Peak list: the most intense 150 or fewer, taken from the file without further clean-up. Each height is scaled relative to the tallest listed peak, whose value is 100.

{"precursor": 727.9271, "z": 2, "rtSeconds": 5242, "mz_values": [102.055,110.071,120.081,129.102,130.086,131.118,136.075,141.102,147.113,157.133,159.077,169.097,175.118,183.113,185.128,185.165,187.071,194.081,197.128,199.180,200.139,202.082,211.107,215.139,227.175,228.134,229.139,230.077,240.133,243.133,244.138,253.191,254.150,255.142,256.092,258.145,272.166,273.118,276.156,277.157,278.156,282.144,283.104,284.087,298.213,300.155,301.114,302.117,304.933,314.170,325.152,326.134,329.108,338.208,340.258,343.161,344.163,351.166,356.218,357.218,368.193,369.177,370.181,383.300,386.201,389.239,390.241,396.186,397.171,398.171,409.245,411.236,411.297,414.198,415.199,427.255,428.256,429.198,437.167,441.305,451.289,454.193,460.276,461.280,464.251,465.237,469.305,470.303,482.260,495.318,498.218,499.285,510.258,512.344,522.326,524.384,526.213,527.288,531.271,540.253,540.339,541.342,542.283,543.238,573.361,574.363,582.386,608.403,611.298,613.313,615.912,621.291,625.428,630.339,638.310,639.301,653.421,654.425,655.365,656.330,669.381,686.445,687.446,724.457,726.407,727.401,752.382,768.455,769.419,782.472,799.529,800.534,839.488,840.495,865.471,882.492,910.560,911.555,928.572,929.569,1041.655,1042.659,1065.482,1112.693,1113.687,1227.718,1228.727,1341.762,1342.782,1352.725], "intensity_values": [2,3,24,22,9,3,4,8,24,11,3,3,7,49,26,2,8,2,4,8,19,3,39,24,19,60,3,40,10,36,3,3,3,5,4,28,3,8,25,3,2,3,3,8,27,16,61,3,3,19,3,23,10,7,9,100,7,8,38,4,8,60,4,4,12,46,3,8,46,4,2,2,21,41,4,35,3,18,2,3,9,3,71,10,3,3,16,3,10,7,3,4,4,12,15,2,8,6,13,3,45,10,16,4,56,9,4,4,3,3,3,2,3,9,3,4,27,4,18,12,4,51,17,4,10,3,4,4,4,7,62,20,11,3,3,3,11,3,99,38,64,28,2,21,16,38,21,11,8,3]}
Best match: LNDALEILLALEK
Match confidence: 99%
Modified residues: none; Elemental formula: C66H115N15O21; Share of listed intensity explained: 74%; Bond coverage: 12 of 12; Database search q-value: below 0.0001; Source protein: PCI domain-containing protein (DPMN_026575, A0A9D4LRE2); Protein positions: 37-49; Taxon: Dreissena polymorpha
Peak assignments: b3 at 343.161, y8 at 928.572, y4 at 460.276, y9 at 1041.655, y7 at 799.529, int(NDA) at 301.114, b2 at 228.134, y5 at 573.361, y6 at 686.445, y3 at 389.239, b4-NH3 at 397.171, b4 at 414.198, int(ND) at 230.077, b2-NH3 at 211.107, y8+i at 929.569, int(LEI) at 356.218, y11 at 1227.718, int(LE) at 243.133, int(ALEI) at 427.255, y2-H2O at 258.145, y9+i at 1042.659, int(LLA) at 298.213, int(AL) at 185.128, y2 at 276.156, y1 at 147.113, int(LE-CO) at 215.139, b3-NH3 at 326.134, y1-H2O at 129.102, y10 at 1112.693, y11+i at 1228.727, int(ILLA) at 411.297, y7+i at 800.534, int(ALE) at 314.170, a2 at 200.139, int(IL) at 227.175, int(DALE) at 429.198, y6+i at 687.446, int(LEIL) at 469.305, y10+i at 1113.687, int(DAL) at 300.155, b6 at 656.330, a4 at 386.201, y8-H2O at 910.560, int(AL-CO) at 157.133, y12 at 1341.762, y4+i at 461.280, y1-NH3 at 130.086, y5+i at 574.363, int(ILL) at 340.258, int(IL-CO) at 199.180, int(DA) at 187.071, b4-H2O at 396.186, int(LEI-H2O) at 338.208, b3+i at 344.163, b7-NH3 at 752.382, b6-NH3 at 639.301, b4+i at 415.199, b4-NH3+i at 398.171, b5-NH3 at 510.258, int(LEI)+i at 357.218, b6-H2O at 638.310, int(ND-CO) at 202.082, int(NDA)+i at 302.117, b8-NH3 at 865.471, b3-H2O at 325.152, int(ALEI)+i at 428.256, y3+i at 390.241, int(LE)+i at 244.138, y2+i at 277.157, b8 at 882.492, b2+i at 229.139, int(DA-CO) at 159.077, imm(E) at 102.055

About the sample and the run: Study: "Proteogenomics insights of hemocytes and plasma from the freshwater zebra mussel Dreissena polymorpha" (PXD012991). Sample origin: Dreissena polymorpha. Enzyme used for proteolysis: trypsin. Note that the instrument was Q Exactive.